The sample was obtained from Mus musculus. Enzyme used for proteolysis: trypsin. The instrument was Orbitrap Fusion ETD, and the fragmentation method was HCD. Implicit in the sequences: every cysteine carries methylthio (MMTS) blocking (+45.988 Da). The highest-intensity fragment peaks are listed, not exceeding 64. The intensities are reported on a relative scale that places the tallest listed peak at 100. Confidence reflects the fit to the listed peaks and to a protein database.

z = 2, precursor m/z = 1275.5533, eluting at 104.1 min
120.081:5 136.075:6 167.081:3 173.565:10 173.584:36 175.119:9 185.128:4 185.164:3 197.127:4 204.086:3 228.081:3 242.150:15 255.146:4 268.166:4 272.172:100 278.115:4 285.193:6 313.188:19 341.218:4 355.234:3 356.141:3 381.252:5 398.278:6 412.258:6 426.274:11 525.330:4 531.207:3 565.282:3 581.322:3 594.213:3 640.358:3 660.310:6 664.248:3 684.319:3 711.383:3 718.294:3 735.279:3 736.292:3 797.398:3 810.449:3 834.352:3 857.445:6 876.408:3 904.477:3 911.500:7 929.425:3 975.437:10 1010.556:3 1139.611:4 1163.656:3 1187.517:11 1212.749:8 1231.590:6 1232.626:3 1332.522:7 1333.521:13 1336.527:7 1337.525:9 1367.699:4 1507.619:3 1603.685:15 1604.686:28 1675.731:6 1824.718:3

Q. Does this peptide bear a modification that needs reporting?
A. None.

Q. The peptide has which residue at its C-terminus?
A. That is arginine (R).

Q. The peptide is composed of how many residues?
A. 23 residues in total.

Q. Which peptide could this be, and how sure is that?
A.
  ALGALVDSCAPGLCPDWESWDPR (confident)

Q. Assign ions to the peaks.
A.
mz,ion
175.12,y1
185.13,b2
242.15,b3
255.15,y2-NH3
268.17,internal-PGL
272.17,y2
285.19,a4
313.19,b4
341.22,internal-GALV
355.23,internal-LGAL
398.28,a5
426.27,b5
525.33,b6
640.36,b7
660.31,y5
876.41,b9
929.43,b10-H2O
975.44,y7
1187.52,y9
1336.53,y10
1337.53,y10 isotope
1603.69,y13

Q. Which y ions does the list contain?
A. y1, y2, y5, y7, y9, y10 and y13.